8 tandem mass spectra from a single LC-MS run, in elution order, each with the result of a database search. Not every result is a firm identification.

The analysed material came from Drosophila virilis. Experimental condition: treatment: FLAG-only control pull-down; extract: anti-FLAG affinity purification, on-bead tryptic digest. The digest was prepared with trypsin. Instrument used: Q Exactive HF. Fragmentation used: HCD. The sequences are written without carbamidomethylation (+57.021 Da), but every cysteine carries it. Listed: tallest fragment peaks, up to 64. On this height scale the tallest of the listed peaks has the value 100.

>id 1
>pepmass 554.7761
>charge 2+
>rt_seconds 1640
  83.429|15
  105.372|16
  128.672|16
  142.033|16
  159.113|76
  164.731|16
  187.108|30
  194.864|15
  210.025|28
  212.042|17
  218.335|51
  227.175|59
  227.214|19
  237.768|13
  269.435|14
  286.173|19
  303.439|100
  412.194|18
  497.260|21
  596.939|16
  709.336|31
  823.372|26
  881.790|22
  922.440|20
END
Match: SVVNPDQGHR
Match confidence: uncertain
Competing matches: none
Labelled peaks: a2 (159.113), b2 (187.108), b3 (286.173), y7++ (412.194), y4 (497.260), y6 (709.336), y7 (823.372), y8 (922.440)

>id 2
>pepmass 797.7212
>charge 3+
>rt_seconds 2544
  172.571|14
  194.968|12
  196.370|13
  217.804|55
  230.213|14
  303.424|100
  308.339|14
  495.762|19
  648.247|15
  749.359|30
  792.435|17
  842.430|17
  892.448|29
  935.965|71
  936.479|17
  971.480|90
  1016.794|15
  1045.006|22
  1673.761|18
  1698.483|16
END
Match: SGSAFASTAPSREQHKPYEQGR
Match confidence: uncertain
Competing matches: none
Labelled peaks: y6 (749.359), y15++ (892.448), y16++ (935.965), y17++ (971.480), y18++ (1045.006)

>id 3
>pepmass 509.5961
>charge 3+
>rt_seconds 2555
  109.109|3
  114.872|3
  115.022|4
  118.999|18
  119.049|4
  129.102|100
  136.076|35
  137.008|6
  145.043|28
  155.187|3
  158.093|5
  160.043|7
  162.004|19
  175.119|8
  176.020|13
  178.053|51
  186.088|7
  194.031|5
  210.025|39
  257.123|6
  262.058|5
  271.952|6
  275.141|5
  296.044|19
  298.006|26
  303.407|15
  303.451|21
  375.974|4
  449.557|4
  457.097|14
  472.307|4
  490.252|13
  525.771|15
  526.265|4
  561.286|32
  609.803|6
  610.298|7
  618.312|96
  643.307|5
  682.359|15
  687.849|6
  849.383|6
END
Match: YKNAALSSTEMRR
Match confidence: secure
Competing matches: none
Mods: none
Explained intensity: 35%
Cleavages seen: 6 of 12
Protein: Importin subunit alpha (Dvir\GJ11324, B4LBN0)
Labelled peaks: immonium Y (136.076), y1-NH3 (158.093), y1 (175.119), int. NAA (257.123), b2-NH3 (275.141), y8++ (490.252), y9++ (525.771), y10++ (561.286), y11-NH3++ (609.803), y11++ (618.312), y12++ (682.359), y7-NH3 (849.383)

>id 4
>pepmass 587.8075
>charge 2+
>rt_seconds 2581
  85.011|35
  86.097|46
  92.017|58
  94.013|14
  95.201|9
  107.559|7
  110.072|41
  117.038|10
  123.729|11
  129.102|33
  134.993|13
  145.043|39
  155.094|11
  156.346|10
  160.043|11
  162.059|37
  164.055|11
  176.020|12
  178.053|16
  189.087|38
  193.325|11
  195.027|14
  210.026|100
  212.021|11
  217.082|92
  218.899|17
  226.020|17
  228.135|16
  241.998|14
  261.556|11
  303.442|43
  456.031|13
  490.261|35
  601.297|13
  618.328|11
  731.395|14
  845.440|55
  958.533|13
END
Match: SEINIQSQQK
Match confidence: probable
Competing matches: none
Mods: none
Explained intensity: 36%
Cleavages seen: 5 of 9
Protein: HECT-type E3 ubiquitin transferase (Dvir\GJ11179, B4MC97)
Labelled peaks: immonium L/I (86.097), y1-H2O (129.102), a2 (189.087), b2 (217.082), y4 (490.261), y5-NH3 (601.297), y5 (618.328), y6 (731.395), y7 (845.440), y8 (958.533)

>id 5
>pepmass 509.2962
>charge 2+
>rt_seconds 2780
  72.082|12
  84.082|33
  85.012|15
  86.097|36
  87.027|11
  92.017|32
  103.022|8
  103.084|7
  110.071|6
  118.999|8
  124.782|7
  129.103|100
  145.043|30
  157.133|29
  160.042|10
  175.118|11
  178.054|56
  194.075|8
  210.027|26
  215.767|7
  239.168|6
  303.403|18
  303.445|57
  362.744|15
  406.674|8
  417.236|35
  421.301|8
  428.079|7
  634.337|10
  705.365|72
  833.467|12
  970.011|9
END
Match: unassigned

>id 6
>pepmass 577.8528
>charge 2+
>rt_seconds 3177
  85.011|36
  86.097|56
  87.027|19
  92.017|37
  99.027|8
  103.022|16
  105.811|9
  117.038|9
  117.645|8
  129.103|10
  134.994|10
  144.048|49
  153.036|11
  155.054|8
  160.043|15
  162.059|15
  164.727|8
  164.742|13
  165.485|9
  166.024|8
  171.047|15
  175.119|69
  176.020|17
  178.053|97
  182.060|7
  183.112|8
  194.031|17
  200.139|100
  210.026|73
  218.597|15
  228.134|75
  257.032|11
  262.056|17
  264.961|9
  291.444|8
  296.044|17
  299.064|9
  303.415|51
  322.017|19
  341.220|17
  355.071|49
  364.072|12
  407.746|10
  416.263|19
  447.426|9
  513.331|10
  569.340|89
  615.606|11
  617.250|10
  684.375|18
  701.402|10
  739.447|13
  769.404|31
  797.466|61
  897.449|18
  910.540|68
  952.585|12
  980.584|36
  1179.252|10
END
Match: NLIIRELQR
Match confidence: uncertain
Competing matches: none
Labelled peaks: immonium L/I (86.097), y1 (175.119), a2 (200.139), b2 (228.134), b3 (341.220), y6++ (407.746), y3 (416.263), parent-NH3++ (569.340), y5-NH3 (684.375), y5 (701.402), b6 (739.447), y6-NH3 (797.466), y7-NH3 (910.540), b8 (980.584)

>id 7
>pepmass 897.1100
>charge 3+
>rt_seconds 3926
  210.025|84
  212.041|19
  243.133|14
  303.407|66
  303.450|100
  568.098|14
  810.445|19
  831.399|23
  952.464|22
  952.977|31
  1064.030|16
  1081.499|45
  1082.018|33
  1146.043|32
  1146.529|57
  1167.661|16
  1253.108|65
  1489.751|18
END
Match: IATLEEELEEEQSNSEVLLDRSR
Match confidence: uncertain
Competing matches: none
Labelled peaks: y14++ (831.399), y16++ (952.464), y18++ (1081.499), y19++ (1146.043), y21++ (1253.108)

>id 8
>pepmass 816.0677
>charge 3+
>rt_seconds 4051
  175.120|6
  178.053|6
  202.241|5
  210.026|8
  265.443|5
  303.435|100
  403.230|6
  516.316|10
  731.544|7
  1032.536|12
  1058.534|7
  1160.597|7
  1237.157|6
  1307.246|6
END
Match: IATLEEELEEEQSNSEVLLDR
Match confidence: probable
Competing matches: none
Mods: none
Explained intensity: 22%
Cleavages seen: 5 of 20
Protein: Uncharacterized protein, isoform D (Dvir\GJ22258, B4LL10)
Labelled peaks: y1 (175.120), y3 (403.230), y4 (516.316), y9 (1032.536), y10 (1160.597)